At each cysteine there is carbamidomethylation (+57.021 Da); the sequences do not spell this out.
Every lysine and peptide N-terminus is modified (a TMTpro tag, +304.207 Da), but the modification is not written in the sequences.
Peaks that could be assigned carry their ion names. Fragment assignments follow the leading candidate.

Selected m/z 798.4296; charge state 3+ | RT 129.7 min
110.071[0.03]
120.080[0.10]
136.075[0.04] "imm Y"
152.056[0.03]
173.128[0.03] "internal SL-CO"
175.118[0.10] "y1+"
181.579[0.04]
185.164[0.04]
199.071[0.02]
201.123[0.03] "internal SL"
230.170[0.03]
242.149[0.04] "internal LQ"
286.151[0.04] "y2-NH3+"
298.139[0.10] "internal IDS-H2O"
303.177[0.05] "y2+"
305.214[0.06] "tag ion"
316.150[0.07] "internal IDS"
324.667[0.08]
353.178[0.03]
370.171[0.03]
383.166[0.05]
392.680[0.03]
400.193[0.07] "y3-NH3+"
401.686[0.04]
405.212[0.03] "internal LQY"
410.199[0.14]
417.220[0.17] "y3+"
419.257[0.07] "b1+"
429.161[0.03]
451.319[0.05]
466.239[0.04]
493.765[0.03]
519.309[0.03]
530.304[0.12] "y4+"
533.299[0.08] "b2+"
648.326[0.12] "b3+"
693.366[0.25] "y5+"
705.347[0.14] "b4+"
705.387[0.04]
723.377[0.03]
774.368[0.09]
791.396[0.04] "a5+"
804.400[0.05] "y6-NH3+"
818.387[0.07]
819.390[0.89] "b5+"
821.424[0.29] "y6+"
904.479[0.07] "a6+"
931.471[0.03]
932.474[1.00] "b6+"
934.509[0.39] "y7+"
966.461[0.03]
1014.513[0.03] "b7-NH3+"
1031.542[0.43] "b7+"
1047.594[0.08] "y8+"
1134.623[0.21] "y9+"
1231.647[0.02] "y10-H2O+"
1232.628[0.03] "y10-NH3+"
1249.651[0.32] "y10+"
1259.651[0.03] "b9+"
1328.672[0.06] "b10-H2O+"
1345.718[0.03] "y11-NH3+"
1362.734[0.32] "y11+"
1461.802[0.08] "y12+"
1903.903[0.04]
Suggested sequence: NNDGNLVIDSLLQYINQR
Conf.: very high
Modifications: only the fixed ones
Formula: C97[13C]7H170N28[15N]2O34
Intensity explained: 84%
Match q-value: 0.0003
From protein: Mesoderm-specific transcript protein (Mest, Q07646)

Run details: Source organism: Mus musculus. Sample details: material: chondrocytes; extract: phosphopeptide enriched (Fe-NTA); fraction: 02. Enzyme: trypsin. Which instrument? Orbitrap Fusion Lumos.